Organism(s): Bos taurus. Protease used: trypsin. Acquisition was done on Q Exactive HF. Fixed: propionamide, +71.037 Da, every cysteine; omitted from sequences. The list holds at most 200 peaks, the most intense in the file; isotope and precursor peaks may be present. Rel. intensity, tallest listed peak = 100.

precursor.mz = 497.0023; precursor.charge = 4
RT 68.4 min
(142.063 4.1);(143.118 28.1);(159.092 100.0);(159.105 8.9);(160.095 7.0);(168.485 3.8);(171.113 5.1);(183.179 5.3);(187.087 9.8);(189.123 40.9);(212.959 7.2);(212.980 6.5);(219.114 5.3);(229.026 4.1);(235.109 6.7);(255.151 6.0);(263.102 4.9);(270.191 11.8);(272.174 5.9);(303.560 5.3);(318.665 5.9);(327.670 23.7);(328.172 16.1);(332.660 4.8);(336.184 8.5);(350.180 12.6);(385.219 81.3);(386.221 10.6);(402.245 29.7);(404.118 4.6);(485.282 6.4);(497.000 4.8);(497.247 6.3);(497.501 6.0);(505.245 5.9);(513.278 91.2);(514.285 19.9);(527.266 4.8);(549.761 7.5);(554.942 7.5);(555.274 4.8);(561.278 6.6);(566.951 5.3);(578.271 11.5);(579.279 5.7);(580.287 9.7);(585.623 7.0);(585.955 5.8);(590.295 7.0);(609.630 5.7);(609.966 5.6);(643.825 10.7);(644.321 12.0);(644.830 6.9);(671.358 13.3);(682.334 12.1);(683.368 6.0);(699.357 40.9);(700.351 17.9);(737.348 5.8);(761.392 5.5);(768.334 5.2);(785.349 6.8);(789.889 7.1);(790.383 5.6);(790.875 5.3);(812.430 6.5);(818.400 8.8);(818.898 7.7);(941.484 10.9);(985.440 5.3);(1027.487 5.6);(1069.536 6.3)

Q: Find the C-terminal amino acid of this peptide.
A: That is leucine or isoleucine (L/I).

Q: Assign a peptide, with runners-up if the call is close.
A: RLDQWLEQHKEDFAGL
Estimated confidence: 99%

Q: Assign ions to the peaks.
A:
m/z 159.092: imm W
m/z 160.095: imm W M+1
m/z 171.113: y2-H2O
m/z 189.123: y2
m/z 219.114: int FA
m/z 235.109: int DF-CO
m/z 263.102: int DF
m/z 270.191: b2
m/z 350.180: b5^2
m/z 385.219: b3
m/z 386.221: b3 M+1
m/z 485.282: a4
m/z 497.000: p^4
m/z 497.247: p^4 M+1
m/z 497.501: p^4 M+2
m/z 513.278: b4
m/z 514.285: b4 M+1
m/z 578.271: y10-H2O^2
m/z 643.825: y11^2
m/z 671.358: a5
m/z 682.334: b5-NH3
m/z 699.357: b5
m/z 761.392: y7-H2O
m/z 789.889: b12^2
m/z 790.383: b12^2 M+1
m/z 812.430: b6
m/z 941.484: b7
m/z 1027.487: y9-NH3
m/z 1069.536: b8